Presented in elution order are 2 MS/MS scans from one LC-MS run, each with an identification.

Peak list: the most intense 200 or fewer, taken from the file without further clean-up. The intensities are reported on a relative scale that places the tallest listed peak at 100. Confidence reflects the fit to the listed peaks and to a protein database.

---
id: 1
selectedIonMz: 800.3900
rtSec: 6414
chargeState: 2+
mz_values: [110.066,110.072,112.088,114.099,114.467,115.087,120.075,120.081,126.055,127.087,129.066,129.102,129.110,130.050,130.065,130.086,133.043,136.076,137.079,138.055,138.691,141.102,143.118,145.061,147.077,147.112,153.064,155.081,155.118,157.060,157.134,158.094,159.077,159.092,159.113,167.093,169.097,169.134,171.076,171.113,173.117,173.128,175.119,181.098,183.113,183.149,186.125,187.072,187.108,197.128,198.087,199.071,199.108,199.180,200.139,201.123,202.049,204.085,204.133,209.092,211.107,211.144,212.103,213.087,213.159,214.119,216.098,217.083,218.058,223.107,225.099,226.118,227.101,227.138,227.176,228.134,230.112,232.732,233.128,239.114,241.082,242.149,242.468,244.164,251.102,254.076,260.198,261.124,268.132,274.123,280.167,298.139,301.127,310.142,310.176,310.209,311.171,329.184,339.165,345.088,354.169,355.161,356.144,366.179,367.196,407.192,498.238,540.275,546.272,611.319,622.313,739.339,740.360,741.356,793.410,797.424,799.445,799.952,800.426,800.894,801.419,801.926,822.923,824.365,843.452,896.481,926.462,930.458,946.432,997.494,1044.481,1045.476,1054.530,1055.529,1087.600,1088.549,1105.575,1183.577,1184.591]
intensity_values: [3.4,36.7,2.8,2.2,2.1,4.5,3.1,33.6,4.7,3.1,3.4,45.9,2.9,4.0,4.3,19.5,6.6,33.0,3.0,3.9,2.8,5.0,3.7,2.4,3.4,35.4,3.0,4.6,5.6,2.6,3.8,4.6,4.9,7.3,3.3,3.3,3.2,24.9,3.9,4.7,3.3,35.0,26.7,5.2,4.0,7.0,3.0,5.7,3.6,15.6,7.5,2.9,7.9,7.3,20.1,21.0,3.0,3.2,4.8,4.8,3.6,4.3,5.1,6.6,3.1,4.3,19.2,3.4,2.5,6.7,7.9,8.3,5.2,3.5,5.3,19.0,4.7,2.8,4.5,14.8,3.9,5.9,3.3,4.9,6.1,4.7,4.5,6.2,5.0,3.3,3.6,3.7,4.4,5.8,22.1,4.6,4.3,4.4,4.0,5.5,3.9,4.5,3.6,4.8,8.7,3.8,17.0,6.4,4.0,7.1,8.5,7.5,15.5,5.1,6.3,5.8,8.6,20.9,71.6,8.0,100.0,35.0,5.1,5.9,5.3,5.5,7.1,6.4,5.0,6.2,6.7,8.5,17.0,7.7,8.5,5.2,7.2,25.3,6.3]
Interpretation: SLSQEGASVEIMGYK at M+1
Match confidence: 0.90
Fragment assignments: y1-H2O at 129.10; y1-NH3 at 130.09; immonium Y at 136.08; immonium Y iso1 at 137.08; y1 at 147.11; a2 at 173.13; b2-H2O at 183.11; int(GAS-H2O) at 198.09; b2 at 201.12; int(GAS) at 216.10; y2 at 310.18; int(LSQ-H2O) at 311.17; int(LSQ) at 329.18; y3 at 367.20; y4 at 498.24; y5 at 611.32; y6 at 740.36; y8 at 926.46; y9 at 997.49; y10 at 1054.53; y10 iso1 at 1055.53; y11 at 1183.58

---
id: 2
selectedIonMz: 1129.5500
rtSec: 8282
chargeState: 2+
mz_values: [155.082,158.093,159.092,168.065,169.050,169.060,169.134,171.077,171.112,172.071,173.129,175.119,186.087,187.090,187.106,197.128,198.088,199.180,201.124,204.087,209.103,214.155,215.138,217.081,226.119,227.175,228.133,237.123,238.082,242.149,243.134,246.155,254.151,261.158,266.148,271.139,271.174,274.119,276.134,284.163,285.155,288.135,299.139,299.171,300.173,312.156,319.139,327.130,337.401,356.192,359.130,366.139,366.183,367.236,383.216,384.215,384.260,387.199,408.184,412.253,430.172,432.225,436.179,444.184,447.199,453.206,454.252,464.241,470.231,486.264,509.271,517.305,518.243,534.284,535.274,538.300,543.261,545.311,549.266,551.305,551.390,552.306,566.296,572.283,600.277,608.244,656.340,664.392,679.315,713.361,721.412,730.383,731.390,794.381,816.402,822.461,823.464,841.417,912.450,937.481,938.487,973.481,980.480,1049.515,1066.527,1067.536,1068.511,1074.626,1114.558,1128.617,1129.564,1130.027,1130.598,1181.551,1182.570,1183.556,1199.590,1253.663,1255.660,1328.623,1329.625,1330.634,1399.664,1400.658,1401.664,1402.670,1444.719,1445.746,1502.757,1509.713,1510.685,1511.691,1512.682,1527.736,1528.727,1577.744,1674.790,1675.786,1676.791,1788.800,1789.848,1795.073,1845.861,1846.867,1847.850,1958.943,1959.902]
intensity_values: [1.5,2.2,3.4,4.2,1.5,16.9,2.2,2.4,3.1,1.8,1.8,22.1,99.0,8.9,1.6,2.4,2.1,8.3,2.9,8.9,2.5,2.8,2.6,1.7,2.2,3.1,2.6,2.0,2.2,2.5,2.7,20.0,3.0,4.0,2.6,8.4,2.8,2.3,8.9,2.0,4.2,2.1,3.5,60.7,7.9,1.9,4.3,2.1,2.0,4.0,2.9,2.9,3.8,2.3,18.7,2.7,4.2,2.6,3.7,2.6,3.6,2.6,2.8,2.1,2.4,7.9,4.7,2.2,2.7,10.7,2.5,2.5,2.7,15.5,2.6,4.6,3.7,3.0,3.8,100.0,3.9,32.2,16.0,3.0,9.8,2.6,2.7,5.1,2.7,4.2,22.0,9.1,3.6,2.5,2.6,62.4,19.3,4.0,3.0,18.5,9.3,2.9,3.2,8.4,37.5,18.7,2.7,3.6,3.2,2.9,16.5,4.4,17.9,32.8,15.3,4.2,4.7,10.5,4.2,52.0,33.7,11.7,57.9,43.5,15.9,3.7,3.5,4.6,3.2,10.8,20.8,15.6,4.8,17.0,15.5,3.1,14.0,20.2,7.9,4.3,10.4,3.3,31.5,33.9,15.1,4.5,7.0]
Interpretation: GQIIGNFQAFDEDTGLPAHAR at M+1
Match confidence: 0.90
Fragment assignments: a2 at 158.09; b2-NH3 at 169.06; int(IG) at 171.11; int(GN) at 172.07; y1 at 175.12; b2 at 186.09; b2 iso1 at 187.09; int(II-CO) at 199.18; int(AH) at 209.10; int(QI-CO) at 214.16; int(DT) at 217.08; int(II) at 227.18; int(QI) at 242.15; y2 at 246.16; a3 at 271.17; int(FQ) at 276.13; int(IGN) at 285.16; b3 at 299.17; b3 iso1 at 300.17; int(GNF) at 319.14; y3-NH3 at 366.18; y3 at 383.22; y3 iso1 at 384.22; a4 at 384.26; b4 at 412.25; int(IGNF) at 432.23; int(GNFQ) at 447.20; y4 at 454.25; y5-NH3 at 534.28; y5 at 551.31; y5 iso1 at 552.31; b6-NH3 at 566.30; y6 at 664.39; b7-NH3 at 713.36; y7 at 721.41; b7 at 730.38; b7 iso1 at 731.39; y8 at 822.46; y8 iso1 at 823.46; b8-NH3 at 841.42; b9-NH3 at 912.45; y9 at 937.48; y9 iso1 at 938.49; y10-NH3 at 1049.52; y10 at 1066.53; y10 iso1 at 1067.54; y11 at 1181.55; y12 at 1328.62; y12 iso1 at 1329.63; y12 iso2 at 1330.63; y13 at 1399.66; y13 iso1 at 1400.66; y13 iso2 at 1401.66; y13 iso3 at 1402.67; y14-H2O at 1509.71; y14-NH3 at 1510.69; y14-NH3 iso1 at 1511.69; y14-NH3 iso2 at 1512.68; y14 at 1527.74; y14 iso1 at 1528.73; y15 at 1674.79; y15 iso1 at 1675.79; y15 iso2 at 1676.79; y16 at 1788.80; y17 at 1845.86; y17 iso1 at 1846.87; y18 at 1958.94

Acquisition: Organism: Homo sapiens. Sample conditions: material: colon mucosa biopsy (sigmoid); clinical group: ulcerative colitis (non-inflamed tissue); method: nanoLC C18, Q Exactive Plus, positive DDA, label-free. Digestion enzyme: trypsin. Fragmentation = HCD.